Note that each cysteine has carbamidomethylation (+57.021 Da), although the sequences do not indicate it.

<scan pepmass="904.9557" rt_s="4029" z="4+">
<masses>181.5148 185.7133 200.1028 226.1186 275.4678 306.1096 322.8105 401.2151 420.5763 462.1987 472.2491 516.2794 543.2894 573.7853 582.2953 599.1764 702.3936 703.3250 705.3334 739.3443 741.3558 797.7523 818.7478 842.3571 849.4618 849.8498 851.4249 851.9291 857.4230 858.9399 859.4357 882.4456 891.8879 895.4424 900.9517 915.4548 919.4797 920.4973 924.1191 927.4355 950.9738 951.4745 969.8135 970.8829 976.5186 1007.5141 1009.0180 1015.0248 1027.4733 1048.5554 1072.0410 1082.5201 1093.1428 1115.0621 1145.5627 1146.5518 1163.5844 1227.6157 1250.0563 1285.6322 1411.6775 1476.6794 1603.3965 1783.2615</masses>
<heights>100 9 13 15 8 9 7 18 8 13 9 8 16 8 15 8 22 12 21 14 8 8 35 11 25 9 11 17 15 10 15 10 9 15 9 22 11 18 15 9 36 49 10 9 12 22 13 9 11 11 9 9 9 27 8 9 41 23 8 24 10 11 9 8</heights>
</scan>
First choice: KNIFAQFAQDPQSQLAQLIAM[Oxidation]EHMFAVAAPER
Posterior probability: 55%
Alternatives: KNIFAQFAQDPQSQLAQLIAMEHM[Oxidation]FAVAAPER, probability 35%
Localization is not certain.
Protein: eIF5Bbm (EIF5Bbp, D5LAU2)
Protein positions: 365-396
Organism: Chlamydomonas reinhardtii
Annotated peaks (first sequence):
mz,ion
401.2151,y3 +PER
472.2491,y4 +A
543.2894,y5 +A
851.4249,y15++
915.4548,y16++ +Q
950.9738,y17++ +A
1007.5141,y18++ +L
1115.0621,y20++ +SQ
1227.6157,y22++ +PQ
818.7478,y22+++
702.3936,b6
849.4618,b7 +F
920.4973,b8 +A
1048.5554,b9 +Q
1163.5844,b10 +D
582.2953,b10++
858.9399,b15++
1015.0248,b18++ +AQL
1411.6775,y13-CH4SO
226.1186,b2-NH3
1145.5627,b10-H2O
1146.5518,b10-NH3
573.7853,b10-NH3++
200.1028,int AQ
462.1987,int FAQD
851.9291,y15++ isotope
859.4357,b15++ isotope
951.4745,y17++ isotope

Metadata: The biological source of the sample is Chlamydomonas reinhardtii. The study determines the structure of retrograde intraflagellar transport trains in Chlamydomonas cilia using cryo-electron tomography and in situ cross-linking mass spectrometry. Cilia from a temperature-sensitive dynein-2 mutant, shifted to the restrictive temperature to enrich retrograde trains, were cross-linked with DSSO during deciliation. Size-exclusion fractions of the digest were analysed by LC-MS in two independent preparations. Recorded for this sample: strain: CC-4422 (dhc1b-3, mt+); genotype: dhc1b-3 temperature-sensitive dynein-2 heavy chain mutant; material: cilia; treatment: 34 °C for 10 hours, in situ DSSO cross-linking; medium: Tris-acetate-phosphate (TAP); extract: DSSO cross-linked peptides, size exclusion chromatography fraction; fraction: SEC B2. Digestion enzyme: trypsin. The instrument was Orbitrap Eclipse.